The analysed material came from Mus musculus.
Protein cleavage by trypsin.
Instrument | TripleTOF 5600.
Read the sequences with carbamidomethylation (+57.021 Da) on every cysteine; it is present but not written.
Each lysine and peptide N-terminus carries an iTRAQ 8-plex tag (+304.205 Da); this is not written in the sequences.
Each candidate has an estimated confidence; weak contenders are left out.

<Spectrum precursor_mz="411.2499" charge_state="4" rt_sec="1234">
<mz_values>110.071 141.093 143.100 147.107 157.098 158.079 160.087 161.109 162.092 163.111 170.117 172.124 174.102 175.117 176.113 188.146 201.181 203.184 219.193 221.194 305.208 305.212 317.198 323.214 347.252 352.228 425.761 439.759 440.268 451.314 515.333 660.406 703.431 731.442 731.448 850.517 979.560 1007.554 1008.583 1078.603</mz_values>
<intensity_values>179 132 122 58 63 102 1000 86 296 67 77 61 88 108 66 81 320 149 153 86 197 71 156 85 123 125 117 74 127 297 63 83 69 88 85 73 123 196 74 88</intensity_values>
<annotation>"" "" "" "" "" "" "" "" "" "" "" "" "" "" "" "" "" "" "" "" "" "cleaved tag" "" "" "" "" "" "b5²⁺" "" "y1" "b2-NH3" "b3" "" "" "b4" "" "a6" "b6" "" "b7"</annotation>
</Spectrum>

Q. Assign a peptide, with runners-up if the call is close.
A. RAQAFEAIK
Match probability: 99%
Runners-up: nothing close

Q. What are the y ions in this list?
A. y1.

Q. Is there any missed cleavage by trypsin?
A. Missed cleavages: 1; C-terminal to R1.

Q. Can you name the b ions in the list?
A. b3, b4, b5, b6 and b7.